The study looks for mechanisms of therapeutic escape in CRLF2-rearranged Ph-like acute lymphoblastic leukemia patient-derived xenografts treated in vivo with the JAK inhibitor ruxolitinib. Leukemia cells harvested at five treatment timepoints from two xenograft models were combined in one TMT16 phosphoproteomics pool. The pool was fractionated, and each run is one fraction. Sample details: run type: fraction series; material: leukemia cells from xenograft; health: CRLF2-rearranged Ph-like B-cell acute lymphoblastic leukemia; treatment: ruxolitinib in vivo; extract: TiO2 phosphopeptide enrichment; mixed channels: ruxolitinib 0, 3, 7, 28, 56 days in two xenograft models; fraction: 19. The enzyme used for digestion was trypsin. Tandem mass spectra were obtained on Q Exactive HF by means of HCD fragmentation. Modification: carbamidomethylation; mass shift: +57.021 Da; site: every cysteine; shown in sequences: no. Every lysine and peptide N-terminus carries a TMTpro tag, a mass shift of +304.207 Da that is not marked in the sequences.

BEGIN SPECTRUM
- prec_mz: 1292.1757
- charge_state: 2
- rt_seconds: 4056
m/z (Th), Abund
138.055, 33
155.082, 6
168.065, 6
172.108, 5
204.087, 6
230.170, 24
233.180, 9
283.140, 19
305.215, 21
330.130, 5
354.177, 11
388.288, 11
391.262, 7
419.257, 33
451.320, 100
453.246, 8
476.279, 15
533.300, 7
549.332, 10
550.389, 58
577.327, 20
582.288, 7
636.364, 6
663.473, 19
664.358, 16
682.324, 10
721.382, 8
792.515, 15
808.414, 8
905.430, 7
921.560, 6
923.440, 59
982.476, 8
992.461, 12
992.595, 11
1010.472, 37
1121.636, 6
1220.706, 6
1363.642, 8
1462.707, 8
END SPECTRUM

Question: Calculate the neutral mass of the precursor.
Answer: That works out to 2582.337 Da: (m/z − 1.00728) × 2.

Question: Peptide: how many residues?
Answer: Its length is 20 residues.

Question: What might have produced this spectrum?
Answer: NGTSGSDSPGQAVEAEEIVK
Confidence in the match: 99%
Other contenders: none

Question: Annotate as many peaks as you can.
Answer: y1 451.32; y2 550.39; y3 663.47; y4 792.52; y5 921.56; y6 992.60; y7 1121.64; y8 1220.71; b1 419.26; b2 476.28; b3 577.33; b4 664.36; b5 721.38; b6 808.41; b7 923.44; b8 1010.47; b12 1363.64; b13 1462.71; b7-H2O 905.43; b8-H2O 992.46; a1 391.26; a3 549.33; a4 636.36; a8 982.48; internal PG 155.08; internal PGQ 283.14; internal EAE 330.13; internal PGQA 354.18; internal PGQAV 453.25; internal PGQAVE 582.29; intact tag 305.22

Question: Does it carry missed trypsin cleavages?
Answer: It has none.

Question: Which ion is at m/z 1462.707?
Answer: The peak at m/z 1462.707 comes from b13, that is, the first 13 residues (NGTSGSDSPGQAV), charge 1+.

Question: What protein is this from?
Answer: CTD small phosphatase-like protein 2 (Ctdspl2, Q8BG15), residues 158 to 177.

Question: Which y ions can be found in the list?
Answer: y1, y2, y3, y4, y5, y6, y7 and y8.